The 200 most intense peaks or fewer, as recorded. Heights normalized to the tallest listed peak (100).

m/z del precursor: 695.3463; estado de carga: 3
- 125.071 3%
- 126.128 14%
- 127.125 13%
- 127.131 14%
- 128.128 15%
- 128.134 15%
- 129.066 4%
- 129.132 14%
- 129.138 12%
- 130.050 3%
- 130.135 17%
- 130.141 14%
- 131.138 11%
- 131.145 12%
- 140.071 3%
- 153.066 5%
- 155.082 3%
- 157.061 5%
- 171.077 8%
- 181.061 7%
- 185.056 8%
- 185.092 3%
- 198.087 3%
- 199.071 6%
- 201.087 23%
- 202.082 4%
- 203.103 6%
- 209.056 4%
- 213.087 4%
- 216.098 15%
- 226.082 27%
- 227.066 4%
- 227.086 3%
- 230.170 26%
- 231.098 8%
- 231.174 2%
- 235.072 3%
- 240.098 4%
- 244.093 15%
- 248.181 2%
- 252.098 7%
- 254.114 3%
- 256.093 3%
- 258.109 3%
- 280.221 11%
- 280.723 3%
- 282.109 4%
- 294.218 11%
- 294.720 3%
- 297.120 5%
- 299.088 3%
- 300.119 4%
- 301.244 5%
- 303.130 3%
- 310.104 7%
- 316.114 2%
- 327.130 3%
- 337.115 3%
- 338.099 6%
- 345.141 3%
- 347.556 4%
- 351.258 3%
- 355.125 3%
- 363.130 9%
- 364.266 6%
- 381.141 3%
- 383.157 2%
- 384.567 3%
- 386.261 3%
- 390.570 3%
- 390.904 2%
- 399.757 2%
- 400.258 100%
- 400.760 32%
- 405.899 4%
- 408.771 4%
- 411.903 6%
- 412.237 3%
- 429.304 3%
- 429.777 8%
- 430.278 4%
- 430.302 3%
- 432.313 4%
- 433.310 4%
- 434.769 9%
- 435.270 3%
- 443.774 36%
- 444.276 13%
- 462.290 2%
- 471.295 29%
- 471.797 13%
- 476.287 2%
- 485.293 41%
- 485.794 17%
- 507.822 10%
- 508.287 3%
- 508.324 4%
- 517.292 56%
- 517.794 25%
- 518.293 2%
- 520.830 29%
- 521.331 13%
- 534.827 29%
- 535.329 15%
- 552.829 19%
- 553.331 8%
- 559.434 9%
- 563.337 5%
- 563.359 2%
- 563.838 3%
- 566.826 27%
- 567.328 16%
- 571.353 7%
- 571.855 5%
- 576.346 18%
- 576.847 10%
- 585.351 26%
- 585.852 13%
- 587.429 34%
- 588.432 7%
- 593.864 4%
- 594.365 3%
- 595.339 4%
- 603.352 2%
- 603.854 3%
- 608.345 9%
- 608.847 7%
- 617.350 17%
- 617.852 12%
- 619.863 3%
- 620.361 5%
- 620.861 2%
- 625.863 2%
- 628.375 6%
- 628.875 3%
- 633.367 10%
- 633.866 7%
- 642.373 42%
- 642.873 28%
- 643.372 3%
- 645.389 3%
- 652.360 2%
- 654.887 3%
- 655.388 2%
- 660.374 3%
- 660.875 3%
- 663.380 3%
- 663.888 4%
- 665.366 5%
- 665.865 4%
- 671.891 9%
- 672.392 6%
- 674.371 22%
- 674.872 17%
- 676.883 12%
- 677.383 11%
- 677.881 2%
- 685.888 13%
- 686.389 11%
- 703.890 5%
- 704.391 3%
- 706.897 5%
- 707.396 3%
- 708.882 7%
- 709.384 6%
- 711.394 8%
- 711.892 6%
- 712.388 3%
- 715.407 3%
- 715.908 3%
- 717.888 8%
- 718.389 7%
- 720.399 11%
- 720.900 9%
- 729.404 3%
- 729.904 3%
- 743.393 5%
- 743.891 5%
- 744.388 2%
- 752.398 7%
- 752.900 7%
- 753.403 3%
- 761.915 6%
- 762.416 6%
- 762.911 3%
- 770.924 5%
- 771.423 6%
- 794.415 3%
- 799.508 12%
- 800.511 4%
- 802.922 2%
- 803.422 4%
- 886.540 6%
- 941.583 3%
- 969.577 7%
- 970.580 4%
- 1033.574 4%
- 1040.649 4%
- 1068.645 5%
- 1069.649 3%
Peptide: [+229.1629]-K[+229.1629]PDSM[+15.9949]VTNSSTENEA [99%]
Monoisotopic mass: 2083.0145 Da; Share of listed intensity explained: 45%; Cleavages seen: 8 of 14; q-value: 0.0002; Neutral mass: 2083.017 Da; Residues whose order the peaks leave open: P2-D3, S10-A15
Marked peaks:
m/z 400.258: b3++
m/z 517.292: b5++
m/z 443.774: b4++
m/z 587.429: b1
m/z 400.760: b3++ 13C
m/z 566.826: b6++
m/z 230.170: whole tag
m/z 517.794: b5++ 13C
m/z 201.087: y2-H2O
m/z 674.371: b8++
m/z 617.350: b7++
m/z 674.872: b8++ 13C
m/z 130.135: reporter ion
m/z 567.328: b6++ 13C
m/z 128.128: reporter ion
m/z 128.134: reporter ion
m/z 126.128: reporter ion
m/z 129.132: reporter ion
m/z 127.131: reporter ion
m/z 130.141: reporter ion
m/z 444.276: b4++ 13C
m/z 127.125: reporter ion
m/z 131.145: reporter ion
m/z 617.852: b7++ 13C
m/z 129.138: reporter ion
m/z 799.508: b3
m/z 131.138: reporter ion
m/z 294.218: b1++
m/z 434.769: b4-H2O++
m/z 559.434: a1
m/z 608.345: b7-H2O++
m/z 717.888: b9++
m/z 969.577: b5-CH4SO
m/z 752.900: b10-H2O++ 13C
m/z 718.389: b9++ 13C
m/z 752.398: b10-H2O++
m/z 588.432: b1 13C
m/z 608.847: b7-H2O++ 13C
m/z 708.882: b9-H2O++
m/z 886.540: b4
m/z 709.384: b9-H2O++ 13C
m/z 1068.645: b6-CH4SO
m/z 665.366: b8-H2O++
m/z 1033.574: b5
m/z 282.109: internal PDS-H2O
m/z 300.119: internal PDS
m/z 970.580: b5-CH4SO 13C
m/z 665.865: b8-H2O++ 13C
m/z 800.511: b3 13C
m/z 803.422: b11-H2O++ 13C
m/z 435.270: b4-H2O++ 13C
m/z 327.130: internal TEN-H2O
m/z 753.403: b10-H2O++ 13C2
m/z 508.287: b5-H2O++
m/z 345.141: internal TEN
m/z 294.720: b1++ 13C
m/z 1069.649: b6-CH4SO 13C
m/z 303.130: internal TNS
m/z 802.922: b11-H2O++
m/z 316.114: y3-NH3
m/z 231.174: whole tag 13C
m/z 518.293: b5++ 13C2

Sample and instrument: Organism of origin: Rattus norvegicus. The protease here was trypsin. The instrument in this experiment was Orbitrap Fusion; ions were fragmented by HCD.